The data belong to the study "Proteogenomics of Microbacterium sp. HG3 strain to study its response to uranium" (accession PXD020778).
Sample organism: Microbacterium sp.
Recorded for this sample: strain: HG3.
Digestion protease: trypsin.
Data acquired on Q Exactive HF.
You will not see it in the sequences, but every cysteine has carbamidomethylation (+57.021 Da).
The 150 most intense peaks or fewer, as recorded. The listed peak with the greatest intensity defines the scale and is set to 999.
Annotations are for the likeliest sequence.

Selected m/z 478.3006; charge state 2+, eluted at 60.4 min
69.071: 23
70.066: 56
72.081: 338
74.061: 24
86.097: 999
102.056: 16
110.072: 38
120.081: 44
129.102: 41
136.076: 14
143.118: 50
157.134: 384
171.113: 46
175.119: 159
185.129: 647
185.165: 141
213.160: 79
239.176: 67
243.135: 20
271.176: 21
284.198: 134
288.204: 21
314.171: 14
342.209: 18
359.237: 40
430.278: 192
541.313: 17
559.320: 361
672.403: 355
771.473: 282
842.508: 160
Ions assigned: 175.119 -> y1, 288.204 -> y2, 359.237 -> y3, 430.278 -> y4, 559.320 -> y5, 672.403 -> y6, 771.473 -> y7, 842.508 -> y8, 185.129 -> b2, 284.198 -> b3, 271.176 -> y2-NH3, 541.313 -> y5-H2O, 157.134 -> a2, 143.118 -> internal AV-CO, 171.113 -> internal AV, 185.165 -> internal VL-CO, 213.160 -> internal VL, 243.135 -> internal LE, 314.171 -> internal LEA, 72.081 -> imm V, 86.097 -> imm L/I, 102.056 -> imm E
Candidate: IAVLEAALR (almost certain)
Mods: none | Molecular formula: C43H78N12O12 | Calculated monoisotopic mass: 954.5862 Da | Mass error: +0.5 ppm | Share of listed intensity explained: 93% | Backbone bonds with an ion: 8 of 8